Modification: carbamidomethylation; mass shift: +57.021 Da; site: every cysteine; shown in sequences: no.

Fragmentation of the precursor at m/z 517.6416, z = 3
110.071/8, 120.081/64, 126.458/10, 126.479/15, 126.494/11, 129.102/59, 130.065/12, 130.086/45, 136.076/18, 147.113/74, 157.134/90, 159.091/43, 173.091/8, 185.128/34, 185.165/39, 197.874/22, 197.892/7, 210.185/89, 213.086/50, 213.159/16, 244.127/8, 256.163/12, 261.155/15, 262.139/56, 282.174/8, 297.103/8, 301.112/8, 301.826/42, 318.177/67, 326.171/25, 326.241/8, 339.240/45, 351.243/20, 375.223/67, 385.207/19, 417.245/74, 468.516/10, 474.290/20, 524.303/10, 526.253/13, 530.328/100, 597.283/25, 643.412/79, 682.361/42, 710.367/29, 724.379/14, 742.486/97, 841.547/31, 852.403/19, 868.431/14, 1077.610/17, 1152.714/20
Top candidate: AIAEPDIVVILVGNK, confident
Modified residues: none
Precursor mass error: -3.2 ppm
Backbone bonds with an ion: 12 of 14
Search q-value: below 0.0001
Organism: Sordaria macrospora
Measured neutral mass: 1549.903 Da
Residues whose order the peaks leave open: A1-I2, P5-D6
Fragment annotation: y1-H2O (129.102), y1-NH3 (130.086), y1 (147.113), a2 (157.134), b2 (185.128), internal IV-CO (185.165), internal PD (213.086), internal IV (213.159), y2-NH3 (244.127), b3 (256.163), y2 (261.155), y3 (318.177), internal PDI (326.171), internal VIL (326.241), b4 (385.207), y4 (417.245), internal PDIVV (524.303), y5 (530.328), b6 (597.283), y6 (643.412), b7 (710.367), y7 (742.486), y8 (841.547)

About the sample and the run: The specimen is from Sordaria macrospora. Sample details: strain: R19027 (wild type); genotype: wild type; genome: PRJNA391581; material: mycelium; time: 7 days; medium: BMM liquid medium; method: trypsin digestion, pH 8. The protease used was trypsin.